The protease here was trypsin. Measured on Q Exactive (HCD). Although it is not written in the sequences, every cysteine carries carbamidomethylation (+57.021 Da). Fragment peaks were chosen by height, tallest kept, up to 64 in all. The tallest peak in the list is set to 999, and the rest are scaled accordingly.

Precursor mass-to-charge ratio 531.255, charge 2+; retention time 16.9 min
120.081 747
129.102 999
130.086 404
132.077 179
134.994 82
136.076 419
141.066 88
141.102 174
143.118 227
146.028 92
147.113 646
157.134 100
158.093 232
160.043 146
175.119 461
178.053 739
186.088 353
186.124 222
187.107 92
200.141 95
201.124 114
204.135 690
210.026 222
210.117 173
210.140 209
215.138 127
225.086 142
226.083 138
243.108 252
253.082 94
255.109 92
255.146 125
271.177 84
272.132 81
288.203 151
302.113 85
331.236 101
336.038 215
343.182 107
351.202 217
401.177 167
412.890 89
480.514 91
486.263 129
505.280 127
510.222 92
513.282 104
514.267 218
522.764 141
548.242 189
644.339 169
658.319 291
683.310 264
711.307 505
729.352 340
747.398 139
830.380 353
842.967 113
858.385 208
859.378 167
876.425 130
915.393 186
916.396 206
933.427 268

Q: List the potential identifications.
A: ERDFYFGK, probability 0.98

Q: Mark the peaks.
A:
  120.081 imm(F)
  129.102 y1-H2O
  130.086 y1-NH3
  136.076 imm(Y)
  147.113 y1
  186.124 y2-H2O
  187.107 y2-NH3
  204.135 y2
  351.202 y3
  401.177 b3
  514.267 y4
  548.242 b4
  683.310 a5
  711.307 b5
  830.380 a6
  858.385 b6
  915.393 b7
  916.396 b7 isotope

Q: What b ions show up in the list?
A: b3, b4, b5, b6 and b7.

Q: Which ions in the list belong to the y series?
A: y1, y2, y3 and y4.